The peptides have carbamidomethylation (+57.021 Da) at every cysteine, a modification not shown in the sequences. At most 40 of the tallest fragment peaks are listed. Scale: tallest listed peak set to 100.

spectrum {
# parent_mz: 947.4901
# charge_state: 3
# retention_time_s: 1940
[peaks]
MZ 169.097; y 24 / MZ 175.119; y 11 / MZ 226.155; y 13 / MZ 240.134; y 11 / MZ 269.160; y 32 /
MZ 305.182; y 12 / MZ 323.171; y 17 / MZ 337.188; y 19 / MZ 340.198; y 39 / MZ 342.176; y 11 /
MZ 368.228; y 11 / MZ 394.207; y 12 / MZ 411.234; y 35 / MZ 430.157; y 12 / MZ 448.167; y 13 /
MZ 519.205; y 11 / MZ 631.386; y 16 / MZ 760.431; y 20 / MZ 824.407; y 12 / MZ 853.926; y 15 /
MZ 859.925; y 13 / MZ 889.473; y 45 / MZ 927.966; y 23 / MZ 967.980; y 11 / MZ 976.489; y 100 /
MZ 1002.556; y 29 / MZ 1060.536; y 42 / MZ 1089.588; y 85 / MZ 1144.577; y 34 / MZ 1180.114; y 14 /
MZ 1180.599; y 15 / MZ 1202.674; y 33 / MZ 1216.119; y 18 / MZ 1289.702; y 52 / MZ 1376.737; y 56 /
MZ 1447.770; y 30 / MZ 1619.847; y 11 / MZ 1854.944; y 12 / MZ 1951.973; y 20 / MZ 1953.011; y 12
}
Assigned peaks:
305.182,y3 +ASK
927.966,y16^2
1951.973,y17 +P
976.489,y17^2
1060.536,y19^2 +PA
1144.577,y21^2 +PA
411.234,b4
967.980,y17-NH3^2
394.207,b4-NH3
240.134,int. AAP
337.188,int. APAP
368.228,int. APKA
Putative peptide: [Carbamyl]-AAPKAAPAPAPPPEPERPKEVEFDASK (0.90)
Modifications: carbamylation on the N-terminus | Theoretical neutral mass: 2839.4505 Da | Error: -0.7 ppm | Backbone bonds with an ion: 6 of 26 | From protein: Myosin light chain 3 (MYL3, P08590) | Position in protein: 15-41 | Neutral mass: 2839.448 Da

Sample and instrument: The biological material was derived from Homo sapiens. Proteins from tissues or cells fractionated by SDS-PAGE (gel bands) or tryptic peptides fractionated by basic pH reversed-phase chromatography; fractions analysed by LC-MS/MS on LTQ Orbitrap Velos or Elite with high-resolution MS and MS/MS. Sample details: clinical group: histologically normal; time: fetal; material: heart; extract: basic reversed-phase peptide fractionation; method: basic reversed-phase fractionation, LTQ Orbitrap Elite; fraction: 10. Proteolytic enzyme: trypsin. Frag. method: HCD.